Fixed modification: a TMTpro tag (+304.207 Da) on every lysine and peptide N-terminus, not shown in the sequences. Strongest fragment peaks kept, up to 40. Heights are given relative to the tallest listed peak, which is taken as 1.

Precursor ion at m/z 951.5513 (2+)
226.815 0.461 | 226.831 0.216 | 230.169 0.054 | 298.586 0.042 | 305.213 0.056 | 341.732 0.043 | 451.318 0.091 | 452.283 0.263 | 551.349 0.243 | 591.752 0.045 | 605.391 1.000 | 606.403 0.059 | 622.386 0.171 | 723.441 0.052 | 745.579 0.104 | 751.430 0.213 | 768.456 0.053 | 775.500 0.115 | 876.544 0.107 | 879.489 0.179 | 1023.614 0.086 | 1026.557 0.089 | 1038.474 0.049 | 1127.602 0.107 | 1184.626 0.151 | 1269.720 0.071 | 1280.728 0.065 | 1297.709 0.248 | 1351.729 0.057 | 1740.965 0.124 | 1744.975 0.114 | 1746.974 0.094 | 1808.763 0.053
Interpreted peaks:
| m/z | ion |
|---|---|
| 451.318 | y1 |
| 605.391 | y3 |
| 775.500 | y5 |
| 876.544 | y6 |
| 1023.614 | y7 |
| 1280.728 | y9 |
| 452.283 | b1 |
| 551.349 | b2 |
| 622.386 | b3 |
| 751.430 | b4 |
| 879.489 | b5 |
| 1026.557 | b6 |
| 1127.602 | b7 |
| 1184.626 | b8 |
| 1297.709 | b9 |
| 1269.720 | a9 |
| 305.213 | intact tag |
What it could be:
  FVAEQFTGLPGK - 99%
Elemental formula: C77[13C]14H142N16[15N]4O23 | Precursor mass error: -1.4 ppm | Bond coverage: 10 of 11 | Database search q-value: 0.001 | From protein: ATP synthase subunit beta (atpD, Q6MGM7) | Protein positions: 412-423 | Residues whose order the peaks leave open: P10-G11

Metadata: Proteins were proteolysed with trypsin. The measurements were made on Orbitrap Fusion Lumos.